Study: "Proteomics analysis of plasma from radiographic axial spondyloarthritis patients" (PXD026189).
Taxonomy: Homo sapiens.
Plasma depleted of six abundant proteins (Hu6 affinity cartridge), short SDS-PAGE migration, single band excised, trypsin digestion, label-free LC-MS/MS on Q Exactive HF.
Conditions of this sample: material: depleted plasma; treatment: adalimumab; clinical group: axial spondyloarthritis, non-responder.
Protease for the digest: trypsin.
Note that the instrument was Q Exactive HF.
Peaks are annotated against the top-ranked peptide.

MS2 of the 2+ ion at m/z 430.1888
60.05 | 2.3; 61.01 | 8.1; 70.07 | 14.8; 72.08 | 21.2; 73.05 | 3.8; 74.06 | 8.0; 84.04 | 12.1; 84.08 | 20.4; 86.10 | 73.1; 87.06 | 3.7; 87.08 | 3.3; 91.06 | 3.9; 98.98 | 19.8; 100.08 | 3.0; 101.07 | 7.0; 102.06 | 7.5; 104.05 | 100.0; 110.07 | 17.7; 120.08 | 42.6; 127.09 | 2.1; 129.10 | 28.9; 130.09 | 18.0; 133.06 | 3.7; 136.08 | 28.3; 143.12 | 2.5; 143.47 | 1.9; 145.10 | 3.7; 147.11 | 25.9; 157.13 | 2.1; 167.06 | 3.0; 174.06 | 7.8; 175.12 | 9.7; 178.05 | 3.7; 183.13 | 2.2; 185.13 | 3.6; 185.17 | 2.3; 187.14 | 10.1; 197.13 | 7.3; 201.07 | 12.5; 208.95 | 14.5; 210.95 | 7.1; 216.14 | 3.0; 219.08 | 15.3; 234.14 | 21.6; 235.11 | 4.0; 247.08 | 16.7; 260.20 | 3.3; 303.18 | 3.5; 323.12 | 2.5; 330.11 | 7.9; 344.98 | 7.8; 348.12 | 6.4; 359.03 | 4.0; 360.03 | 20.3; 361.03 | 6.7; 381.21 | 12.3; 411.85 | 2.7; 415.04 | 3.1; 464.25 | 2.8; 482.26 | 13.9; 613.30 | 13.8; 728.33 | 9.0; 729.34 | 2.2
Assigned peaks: 147.11 (y1 +K), 234.14 (y2 +S), 381.21 (y3 +F), 482.26 (y4 +T), 613.30 (y5 +M), 728.33 (y6 +D), 247.08 (b2 +MD), 129.10 (y1-H2O), 130.09 (y1-NH3), 216.14 (y2-H2O), 464.25 (y4-H2O), 219.08 (a2), 330.11 (int(DMT-H2O)), 348.12 (int(DMT)), 60.05 (immonium S), 74.06 (immonium T), 84.08 (immonium K-NH3), 104.05 (immonium M), 120.08 (immonium F)
Proposed peptide: MDMTFSK
Assignment confidence: very strong, 99%
Modifications: none; Chemical formula: C36H58N8O12S2; Calculated mass: 858.3616 Da; Error: +1.7 ppm; Intensity explained: 49%; Backbone bonds with an ion: 6 of 6; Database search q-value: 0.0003; Observed mass: 858.363 Da